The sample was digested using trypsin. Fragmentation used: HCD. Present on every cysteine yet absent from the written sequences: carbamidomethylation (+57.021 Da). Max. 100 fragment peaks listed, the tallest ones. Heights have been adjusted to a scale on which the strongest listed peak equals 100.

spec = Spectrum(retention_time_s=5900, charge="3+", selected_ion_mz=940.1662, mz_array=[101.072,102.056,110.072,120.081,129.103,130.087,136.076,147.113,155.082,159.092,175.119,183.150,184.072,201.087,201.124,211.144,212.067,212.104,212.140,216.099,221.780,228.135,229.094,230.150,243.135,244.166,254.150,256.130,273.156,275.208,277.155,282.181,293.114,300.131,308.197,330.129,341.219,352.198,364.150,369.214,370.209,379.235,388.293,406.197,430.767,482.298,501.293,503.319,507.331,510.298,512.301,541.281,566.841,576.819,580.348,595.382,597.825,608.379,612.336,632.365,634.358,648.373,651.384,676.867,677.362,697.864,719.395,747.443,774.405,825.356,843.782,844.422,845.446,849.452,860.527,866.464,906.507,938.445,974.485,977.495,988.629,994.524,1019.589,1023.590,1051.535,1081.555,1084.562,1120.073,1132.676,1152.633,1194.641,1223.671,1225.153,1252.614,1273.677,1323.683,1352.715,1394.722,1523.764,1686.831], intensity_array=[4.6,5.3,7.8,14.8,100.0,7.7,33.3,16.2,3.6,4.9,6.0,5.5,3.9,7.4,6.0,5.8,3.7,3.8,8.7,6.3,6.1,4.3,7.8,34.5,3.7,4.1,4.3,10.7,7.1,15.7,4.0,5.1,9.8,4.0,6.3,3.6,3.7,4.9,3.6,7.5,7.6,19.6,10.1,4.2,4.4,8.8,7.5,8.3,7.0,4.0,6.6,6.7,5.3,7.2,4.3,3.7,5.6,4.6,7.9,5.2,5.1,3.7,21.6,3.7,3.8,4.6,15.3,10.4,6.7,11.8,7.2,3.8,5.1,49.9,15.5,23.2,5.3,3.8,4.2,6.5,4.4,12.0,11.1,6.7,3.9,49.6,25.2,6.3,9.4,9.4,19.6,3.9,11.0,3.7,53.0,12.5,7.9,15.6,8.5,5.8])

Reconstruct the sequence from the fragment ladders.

Precursor neutral mass is 2817.477 Da (m/z 940.1662, charge state 3+).

The y ladder begins at 19.018 (water plus a proton) and is read from the C-terminus:
y1 147.113: +128.095 = K
y2 275.208: +128.095 = K
y3 388.293: +113.085 = L/I
y4 503.319: +115.026 = D
y5 632.365: +129.046 = E
y6 719.395: +87.030 = S
y7 866.464: +147.069 = F
y8 994.524: +128.060 = Q
y9 1081.555: +87.031 = S
y10 1194.641: +113.086 = L/I
y11 1323.683: +129.042 = E
y12 1394.722: +71.039 = A
y13 1523.764: +129.042 = E
y14 1686.831: +163.067 = Y
MH+ - last y ion: 1131.65 = an open gap

b fragments, read from the N-terminus, starting with one proton (1.007):
b ion 273.156: +272.149 = an open gap
b ion 370.209: +97.053 = P
b ion 580.348: +210.139 = a gap that could be L/I + P
b ion 651.384: +71.036 = A
b ion 906.507: +255.123 = an open gap
b ion 1019.589: +113.082 = L/I
b ion 1132.676: +113.087 = L/I

Result: [272.149]P[210.139]A[255.123]LLYEAELSQFSEDLKK, incomplete where a mass is shown. L stands for leucine or isoleucine, which have the same mass.

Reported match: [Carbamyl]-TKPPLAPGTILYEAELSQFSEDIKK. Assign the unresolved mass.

272.149 Da is [Carbamyl]-TK, whose residues add up to 272.148.
210.139 Da is PL, whose residues add up to 210.137.
255.123 Da is PGT, whose residues add up to 255.122.
Total: 2817.480 Da calculated, 2817.477 Da from the precursor.

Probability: 0.99
Fragment ions: imm. Q = 101.07, imm. E = 102.06, imm. F = 120.08, y1-H2O = 129.10, y1-NH3 = 130.09, imm. Y = 136.08, y1 = 147.11, internal PG = 155.08, internal PL-CO = 183.15, internal EA = 201.09, internal LS = 201.12, internal PL = 211.14, internal SQ = 216.10, internal EL = 243.14, b2-NH3 = 256.13, b2 = 273.16, y2 = 275.21, internal LY = 277.16, internal PLA = 282.18, internal YE = 293.11, internal PPL = 308.20, internal EAE = 330.13, b3-H2O = 352.20, internal YEA = 364.15, internal PGTI = 369.21, b3 = 370.21, internal PPLA = 379.24, y3 = 388.29, internal LYE = 406.20, internal PGTIL = 482.30, b10-H2O^2 = 501.29, y4 = 503.32, b10^2 = 510.30, y9^2 = 541.28, b11^2 = 566.84, b5 = 580.35, y10^2 = 597.83, y5 = 632.37, b6-NH3 = 634.36, b12^2 = 648.37, b6 = 651.38, y12^2 = 697.86, y6 = 719.40, y23^3 = 849.45, y7 = 866.46, b9 = 906.51, y8-NH3 = 977.50, y8 = 994.52, b10 = 1019.59, y9 = 1081.56, y19^2 = 1084.56, y20^2 = 1120.07, b11 = 1132.68, y10 = 1194.64, y22^2 = 1225.15, y23^2 = 1273.68, y11 = 1323.68, y12 = 1394.72, y13 = 1523.76, y14 = 1686.83